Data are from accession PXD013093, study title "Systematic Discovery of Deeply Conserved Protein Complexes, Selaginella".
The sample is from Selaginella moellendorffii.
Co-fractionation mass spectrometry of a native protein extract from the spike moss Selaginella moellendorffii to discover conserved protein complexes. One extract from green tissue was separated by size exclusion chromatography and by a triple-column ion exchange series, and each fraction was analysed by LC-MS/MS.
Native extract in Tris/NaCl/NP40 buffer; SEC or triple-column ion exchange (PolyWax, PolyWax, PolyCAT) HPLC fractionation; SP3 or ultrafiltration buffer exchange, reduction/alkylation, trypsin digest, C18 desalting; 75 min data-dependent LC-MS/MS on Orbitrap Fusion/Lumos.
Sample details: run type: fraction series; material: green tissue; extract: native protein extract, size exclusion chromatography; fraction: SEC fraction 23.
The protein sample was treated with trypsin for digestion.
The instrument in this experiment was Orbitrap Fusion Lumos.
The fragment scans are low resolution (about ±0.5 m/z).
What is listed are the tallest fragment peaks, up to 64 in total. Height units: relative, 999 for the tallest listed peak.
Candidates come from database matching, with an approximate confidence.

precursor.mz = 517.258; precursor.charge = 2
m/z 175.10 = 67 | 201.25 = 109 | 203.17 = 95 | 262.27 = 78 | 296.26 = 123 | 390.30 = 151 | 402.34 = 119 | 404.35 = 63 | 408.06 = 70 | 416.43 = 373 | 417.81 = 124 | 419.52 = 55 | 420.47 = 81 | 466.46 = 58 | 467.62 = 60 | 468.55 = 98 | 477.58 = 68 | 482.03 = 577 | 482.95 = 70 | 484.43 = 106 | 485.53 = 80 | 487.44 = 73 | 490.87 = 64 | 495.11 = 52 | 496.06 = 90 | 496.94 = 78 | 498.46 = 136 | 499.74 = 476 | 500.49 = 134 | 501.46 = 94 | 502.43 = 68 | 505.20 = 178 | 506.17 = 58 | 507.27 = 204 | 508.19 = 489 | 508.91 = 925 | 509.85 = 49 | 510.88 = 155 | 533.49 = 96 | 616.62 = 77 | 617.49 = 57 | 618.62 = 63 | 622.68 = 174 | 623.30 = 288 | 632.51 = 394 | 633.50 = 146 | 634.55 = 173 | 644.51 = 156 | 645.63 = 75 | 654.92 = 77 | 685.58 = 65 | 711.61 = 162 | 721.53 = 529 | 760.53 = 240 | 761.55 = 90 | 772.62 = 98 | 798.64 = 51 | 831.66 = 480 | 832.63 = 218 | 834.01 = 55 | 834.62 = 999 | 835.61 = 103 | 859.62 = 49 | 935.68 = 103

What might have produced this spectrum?
AMAQLEQSR - 99%

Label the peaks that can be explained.
y2 +SR 262.27, y3 +Q 390.30, y5 +LE 632.51, y6 +Q 760.53, y7 +A 831.66, y7 2+ 416.43, y8 2+ +M 482.03, b2 +AM 203.17, b4 +AQ 402.34, b6 +LE 644.51, b7 +Q 772.62, b8 +S 859.62, b5-NH3 498.46, a5 487.44, prec-H2O 2+ 508.19, y5 iso1 633.50, b6 iso1 645.63, y6 iso1 761.55, y7 iso1 832.63

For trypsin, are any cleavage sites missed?
No missed sites.

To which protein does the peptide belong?
DUF3598 domain-containing protein (SELMODRAFT_410951, D8RHI8), residues 200 to 208.

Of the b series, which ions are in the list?
b2, b4, b6, b7 and b8.

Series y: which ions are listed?
y2, y3, y5, y6, y7 and y8.